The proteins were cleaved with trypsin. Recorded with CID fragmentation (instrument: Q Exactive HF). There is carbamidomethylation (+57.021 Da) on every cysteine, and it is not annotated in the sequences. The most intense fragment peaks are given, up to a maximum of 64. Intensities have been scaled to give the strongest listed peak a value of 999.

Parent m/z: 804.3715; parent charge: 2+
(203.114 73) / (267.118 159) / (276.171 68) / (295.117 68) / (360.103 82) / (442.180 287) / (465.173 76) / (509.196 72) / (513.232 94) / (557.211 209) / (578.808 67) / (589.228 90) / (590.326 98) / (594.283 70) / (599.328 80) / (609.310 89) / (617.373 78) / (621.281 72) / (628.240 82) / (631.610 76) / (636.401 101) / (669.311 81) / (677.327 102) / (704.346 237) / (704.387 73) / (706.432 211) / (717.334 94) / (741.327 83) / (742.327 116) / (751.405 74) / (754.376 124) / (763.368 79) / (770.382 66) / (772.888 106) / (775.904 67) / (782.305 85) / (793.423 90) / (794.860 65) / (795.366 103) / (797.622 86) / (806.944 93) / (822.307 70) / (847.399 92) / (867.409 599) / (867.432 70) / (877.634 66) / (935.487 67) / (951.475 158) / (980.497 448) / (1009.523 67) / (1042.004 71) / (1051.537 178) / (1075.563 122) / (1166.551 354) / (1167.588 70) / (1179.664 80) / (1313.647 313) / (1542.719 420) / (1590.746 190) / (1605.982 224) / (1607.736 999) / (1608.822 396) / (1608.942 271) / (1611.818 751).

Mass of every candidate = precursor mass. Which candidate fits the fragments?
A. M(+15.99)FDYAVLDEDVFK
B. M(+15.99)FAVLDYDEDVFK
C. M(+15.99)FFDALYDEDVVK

Answer: C, M(+15.99)FFDALYDEDVVK. Totals of matched b and y ions: 2 for A, 2 for B and 11 for C.

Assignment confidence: high
Peak identities: 267.118 = a2+; 295.117 = b2+; 360.103 = internal DED; 442.180 = b3+; 557.211 = b4+; 628.240 = b5+; 677.327 = b6-CH4SO+; 704.346 = y6+; 741.327 = b6+; 795.366 = precursor-H2O++; 867.409 = y7+; 980.497 = y8+; 1051.537 = y9+; 1166.551 = y10+; 1313.647 = y11+; 1607.736 = precursor+